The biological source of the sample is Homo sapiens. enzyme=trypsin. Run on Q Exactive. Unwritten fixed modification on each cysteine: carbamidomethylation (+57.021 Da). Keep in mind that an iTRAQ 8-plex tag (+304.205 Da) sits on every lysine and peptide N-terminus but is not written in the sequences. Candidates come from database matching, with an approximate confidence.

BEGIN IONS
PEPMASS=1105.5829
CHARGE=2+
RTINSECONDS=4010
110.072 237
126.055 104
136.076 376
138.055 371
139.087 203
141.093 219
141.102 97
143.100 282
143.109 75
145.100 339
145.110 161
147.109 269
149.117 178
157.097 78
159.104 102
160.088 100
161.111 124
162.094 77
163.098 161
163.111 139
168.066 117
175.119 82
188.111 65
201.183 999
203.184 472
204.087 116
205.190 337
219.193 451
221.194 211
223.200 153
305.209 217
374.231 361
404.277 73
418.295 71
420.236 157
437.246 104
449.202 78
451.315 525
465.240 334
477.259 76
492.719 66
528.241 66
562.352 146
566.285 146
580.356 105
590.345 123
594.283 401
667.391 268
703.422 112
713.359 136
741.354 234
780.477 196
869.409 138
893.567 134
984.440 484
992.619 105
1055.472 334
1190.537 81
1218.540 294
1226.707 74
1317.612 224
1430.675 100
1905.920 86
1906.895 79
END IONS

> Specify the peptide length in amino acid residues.
Residue count: 13.

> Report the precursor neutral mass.
With 1.00728 as the proton mass, (m/z − 1.00728) × 2 = 2209.151 Da.

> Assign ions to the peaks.
m/z 451.32: y1 +K
m/z 580.36: y2 +E
m/z 667.39: y3 +S
m/z 780.48: y4 +L
m/z 893.57: y5 +L
m/z 992.62: y6 +V
m/z 1226.71: y8 +AY
m/z 465.24: b1 +C
m/z 594.28: b2 +E
m/z 741.35: b3 +F
m/z 869.41: b4 +Q
m/z 984.44: b5 +D
m/z 1055.47: b6 +A
m/z 1218.54: b7 +Y
m/z 1317.61: b8 +V
m/z 1430.68: b9 +L
m/z 562.35: y2-18
m/z 437.25: a1
m/z 566.29: a2
m/z 713.36: a3
m/z 1190.54: a7
m/z 449.20: int(DAYV)
m/z 136.08: imm(Y)
m/z 305.21: cleaved tag

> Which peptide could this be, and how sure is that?
  CEFQDAYVLLSEK - 99%